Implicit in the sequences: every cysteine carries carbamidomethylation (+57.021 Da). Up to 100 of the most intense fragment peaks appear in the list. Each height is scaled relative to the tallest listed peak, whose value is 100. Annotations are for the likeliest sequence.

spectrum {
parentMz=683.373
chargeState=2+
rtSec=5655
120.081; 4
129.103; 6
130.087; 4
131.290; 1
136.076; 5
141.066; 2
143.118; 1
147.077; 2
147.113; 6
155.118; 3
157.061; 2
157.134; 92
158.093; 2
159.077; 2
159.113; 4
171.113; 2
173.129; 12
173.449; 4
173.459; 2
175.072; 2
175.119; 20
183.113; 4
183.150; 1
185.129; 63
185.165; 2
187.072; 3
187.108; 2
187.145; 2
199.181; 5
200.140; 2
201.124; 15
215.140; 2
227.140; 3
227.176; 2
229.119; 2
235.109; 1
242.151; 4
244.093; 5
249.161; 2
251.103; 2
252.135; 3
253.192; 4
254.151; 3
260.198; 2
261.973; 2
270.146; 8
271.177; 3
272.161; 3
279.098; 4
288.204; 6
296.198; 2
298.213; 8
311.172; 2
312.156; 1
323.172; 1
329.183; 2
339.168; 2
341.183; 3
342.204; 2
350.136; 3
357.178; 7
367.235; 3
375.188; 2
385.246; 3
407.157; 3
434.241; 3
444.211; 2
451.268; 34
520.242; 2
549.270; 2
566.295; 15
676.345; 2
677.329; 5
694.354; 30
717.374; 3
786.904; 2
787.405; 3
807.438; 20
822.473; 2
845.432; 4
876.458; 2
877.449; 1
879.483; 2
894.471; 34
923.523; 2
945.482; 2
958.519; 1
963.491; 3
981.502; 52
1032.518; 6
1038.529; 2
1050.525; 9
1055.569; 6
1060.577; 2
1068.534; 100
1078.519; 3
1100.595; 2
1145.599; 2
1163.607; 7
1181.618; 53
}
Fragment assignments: {"136.076": "imm Y", "147.077": "internal-SS-28", "157.061": "internal-SS-18", "157.134": "a2", "158.093": "y1-17", "173.129": "internal-LS-28", "175.072": "internal-SS", "175.119": "y1", "183.113": "internal-LS-18", "185.129": "b2", "199.181": "internal-IL-28", "201.124": "internal-LS", "227.176": "internal-IL", "242.151": "internal-LQ", "244.093": "internal-QD", "251.103": "internal-DY-28", "271.177": "y2-17", "279.098": "internal-DY", "288.204": "y2", "298.213": "b3", "311.172": "internal-SLQ-18", "329.183": "internal-SLQ", "357.178": "internal-LQD", "367.235": "b4-18", "375.188": "internal-LSSS", "385.246": "b4", "407.157": "internal-QDY", "434.241": "y3-17", "444.211": "internal-SLQD", "451.268": "y3", "520.242": "internal-LQDY", "549.270": "y4-17", "566.295": "y4", "676.345": "y5-18", "677.329": "y5-17", "694.354": "y5", "807.438": "y6", "876.458": "y7-18", "877.449": "y7-17", "894.471": "y7", "963.491": "y8-18", "981.502": "y8", "1050.525": "y9-18", "1068.534": "y9", "1163.607": "y10-18", "1181.618": "y10"}
Hits:
1) AILSSSLQDYIR | 99%
Mods: none
Formula: C60H100N16O20
Explained intensity: 82%
Protein's organism: Fusobacterium nucleatum
Observed mass: 1364.731 Da

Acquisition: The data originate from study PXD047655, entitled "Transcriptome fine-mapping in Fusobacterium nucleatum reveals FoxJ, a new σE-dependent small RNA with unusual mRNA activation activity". The sample originates from Fusobacterium nucleatum subsp. nucleatum ATCC 23726. Sample conditions: strain: ATCC 23726; material: cells; genome: NZ_CP028109.1. Protein digestion was performed with trypsin. Instrument: Orbitrap Fusion; fragmentation: HCD.